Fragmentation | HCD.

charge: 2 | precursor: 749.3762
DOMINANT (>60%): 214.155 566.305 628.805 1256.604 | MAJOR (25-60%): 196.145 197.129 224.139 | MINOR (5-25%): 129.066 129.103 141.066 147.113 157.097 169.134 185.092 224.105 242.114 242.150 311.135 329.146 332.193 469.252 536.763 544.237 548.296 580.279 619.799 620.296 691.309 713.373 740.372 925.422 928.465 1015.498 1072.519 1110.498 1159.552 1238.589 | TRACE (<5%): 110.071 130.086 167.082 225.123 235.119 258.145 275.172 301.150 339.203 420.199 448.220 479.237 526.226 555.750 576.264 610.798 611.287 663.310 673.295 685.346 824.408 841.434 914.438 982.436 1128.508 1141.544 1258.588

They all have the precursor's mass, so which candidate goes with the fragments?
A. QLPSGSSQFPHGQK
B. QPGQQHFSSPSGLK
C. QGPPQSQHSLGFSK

Option: A; peptide: QLPSGSSQFPHGQK.

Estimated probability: 0.99
Peak identities: a2+ 214.155; y12++ 628.805; y12+ 1256.604; y5+ 566.305; b2-H2O+ 224.139; y11+ 1159.552; y3+ 332.193; b2+ 242.150; y10+ 1072.519; y6+ 713.373; precursor-H2O++ 740.372; internal-PS 185.092; internal-PS-CO 157.097; y8+ 928.465; y12-NH3++ 620.296; y12-H2O++ 619.799; y11++ 580.279; y4+ 469.252; y9+ 1015.498; internal-PSGS 329.146; y1+ 147.113; internal-PSG-H2O 224.105; y12-H2O+ 1238.589; y1-H2O+ 129.103; internal-PSGSSQ 544.237; y10++ 536.763; internal-PSG 242.114; b2-NH3+ 225.123; y7+ 841.434; y2+ 275.172; y13++ 685.346; internal-PHGQ 420.199; y7-NH3+ 824.408; internal-PH 235.119; b3+ 339.203; y2-NH3+ 258.145; y1-NH3+ 130.086; internal-PS-H2O 167.082; y11-H2O+ 1141.544; H immonium 110.071; b9-H2O+ 914.438